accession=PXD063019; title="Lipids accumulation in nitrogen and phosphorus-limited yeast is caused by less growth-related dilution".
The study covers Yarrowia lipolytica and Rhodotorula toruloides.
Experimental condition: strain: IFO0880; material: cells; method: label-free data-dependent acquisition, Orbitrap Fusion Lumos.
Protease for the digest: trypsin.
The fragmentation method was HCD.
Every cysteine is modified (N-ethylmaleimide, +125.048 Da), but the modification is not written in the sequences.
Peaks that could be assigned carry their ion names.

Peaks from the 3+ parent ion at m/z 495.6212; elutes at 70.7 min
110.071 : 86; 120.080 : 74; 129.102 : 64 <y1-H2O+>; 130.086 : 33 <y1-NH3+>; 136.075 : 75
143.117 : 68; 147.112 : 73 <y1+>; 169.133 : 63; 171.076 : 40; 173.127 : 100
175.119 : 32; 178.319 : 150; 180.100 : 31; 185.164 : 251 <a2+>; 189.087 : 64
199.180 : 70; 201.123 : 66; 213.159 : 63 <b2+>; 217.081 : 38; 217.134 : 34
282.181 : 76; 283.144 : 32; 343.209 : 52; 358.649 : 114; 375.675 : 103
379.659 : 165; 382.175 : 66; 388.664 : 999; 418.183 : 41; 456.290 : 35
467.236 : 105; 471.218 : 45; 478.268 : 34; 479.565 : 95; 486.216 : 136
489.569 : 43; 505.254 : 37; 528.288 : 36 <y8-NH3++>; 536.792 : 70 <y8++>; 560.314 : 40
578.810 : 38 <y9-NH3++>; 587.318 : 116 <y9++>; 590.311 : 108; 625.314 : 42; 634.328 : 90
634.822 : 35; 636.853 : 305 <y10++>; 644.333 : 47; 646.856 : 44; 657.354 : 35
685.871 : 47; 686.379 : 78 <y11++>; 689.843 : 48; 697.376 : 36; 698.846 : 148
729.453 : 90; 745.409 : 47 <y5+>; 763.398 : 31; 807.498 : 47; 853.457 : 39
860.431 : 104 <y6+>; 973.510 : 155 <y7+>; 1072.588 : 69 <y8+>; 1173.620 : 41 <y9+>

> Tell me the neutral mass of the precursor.
1483.842 Da, from (m/z − 1.00728) × 3.

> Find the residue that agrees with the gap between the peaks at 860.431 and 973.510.
They sit 113.079 apart, and that matches leucine or isoleucine (L/I) (residue mass 113.084).

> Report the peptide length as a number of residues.
The peptide is 12 residues long.

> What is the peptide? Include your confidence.
LVVTVIDTCLRK, near certain